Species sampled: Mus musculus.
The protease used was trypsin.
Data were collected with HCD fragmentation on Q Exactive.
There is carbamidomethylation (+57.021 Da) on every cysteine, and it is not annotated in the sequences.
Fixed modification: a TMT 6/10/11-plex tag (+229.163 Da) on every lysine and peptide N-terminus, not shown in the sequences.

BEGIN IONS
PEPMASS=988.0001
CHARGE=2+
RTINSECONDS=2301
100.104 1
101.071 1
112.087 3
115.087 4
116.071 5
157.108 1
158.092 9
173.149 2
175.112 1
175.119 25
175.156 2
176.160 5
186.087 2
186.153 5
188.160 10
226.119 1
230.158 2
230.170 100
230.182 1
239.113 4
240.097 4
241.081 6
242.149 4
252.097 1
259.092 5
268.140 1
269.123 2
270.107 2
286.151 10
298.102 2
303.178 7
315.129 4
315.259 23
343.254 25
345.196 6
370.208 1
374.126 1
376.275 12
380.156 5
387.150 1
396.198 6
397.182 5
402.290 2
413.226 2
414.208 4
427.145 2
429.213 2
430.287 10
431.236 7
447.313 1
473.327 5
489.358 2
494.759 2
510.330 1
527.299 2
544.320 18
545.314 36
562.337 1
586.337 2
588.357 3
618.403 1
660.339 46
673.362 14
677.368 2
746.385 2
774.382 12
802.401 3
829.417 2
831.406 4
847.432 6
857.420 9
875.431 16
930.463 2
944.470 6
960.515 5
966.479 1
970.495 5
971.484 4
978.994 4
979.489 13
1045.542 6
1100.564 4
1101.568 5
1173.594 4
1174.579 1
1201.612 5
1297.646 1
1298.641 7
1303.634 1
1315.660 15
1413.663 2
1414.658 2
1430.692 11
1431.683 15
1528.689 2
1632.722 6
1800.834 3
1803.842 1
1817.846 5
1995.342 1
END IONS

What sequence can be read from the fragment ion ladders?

Neutral mass 1973.986 Da (precursor m/z 988.0001, 2+).

We read the y series from the C-terminus, starting from water plus a proton (19.018):
y1 175.119: +156.101 = R
y2 303.178: +128.059 = Q
y3 431.236: +128.058 = Q
y4 544.320: +113.084 = L/I
y5 673.362: +129.042 = E
y6 802.401: +129.039 = E
y7 930.463: +128.062 = Q
y9 1100.564: +170.101 = a gap that could be A + V, or G + L/I
y10 1201.612: +101.048 = T
y11 1315.660: +114.048 = N
y12 1430.692: +115.032 = D
Last y -> MH+ (whole peptide): 544.30 = a gap that could be E + W, after taking off the terminal +229.16

b series (read from the N-terminus; start 1.007, a proton):
b1 343.254: +342.247 = L/I with the terminal +229.16
b2 430.287: +87.033 = S
b3 545.314: +115.027 = D
b4 660.339: +115.025 = D
b5 774.382: +114.043 = N
b6 875.431: +101.049 = T
b8 1045.542: +170.111 = a gap that could be A + V, or G + L/I
b9 1173.594: +128.052 = Q
b11 1431.683: +258.089 = possibly E + E

Result: LSDDNT<gap 170.111>QEELQQR, incomplete where a mass is shown. Leu and Ile weigh the same, so both are written L.

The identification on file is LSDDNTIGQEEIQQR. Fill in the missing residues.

170.111 Da is IG, whose residues add up to 170.106.
The peptide's calculated mass is 1973.986 Da.

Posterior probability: 0.99
Fragment assignments:
230.17	tag ion
660.34	b4
545.31	b3
343.25	b1
175.12	y1
315.26	a1
544.32	y4
875.43	b6
1431.68	b11
1315.66	y11
673.36	y5
979.49	p-17^2
774.38	b5
1430.69	y12
286.15	y2-17
430.29	b2
158.09	y1-17
857.42	b6-18
303.18	y2
431.24	y3
1298.64	y11-17
1045.54	b8
847.43	a6
241.08	internal EE-18
1201.61	y10
259.09	internal EE
970.50	b7-18
414.21	y3-17
1173.59	b9
315.13	internal GQE
971.48	b7-17
1100.56	y9
242.15	internal IQ
978.99	p-18^2
112.09	imm. R-17
802.40	y6
1414.66	b11-17
930.46	y7
1413.66	b11-18
186.09	internal GQ
527.30	b3-18
402.29	a2
746.39	a5
413.23	y3-18
1528.69	y13-17
101.07	imm. Q
1297.65	y11-18
370.21	internal IQQ
157.11	y1-18
387.15	internal QEE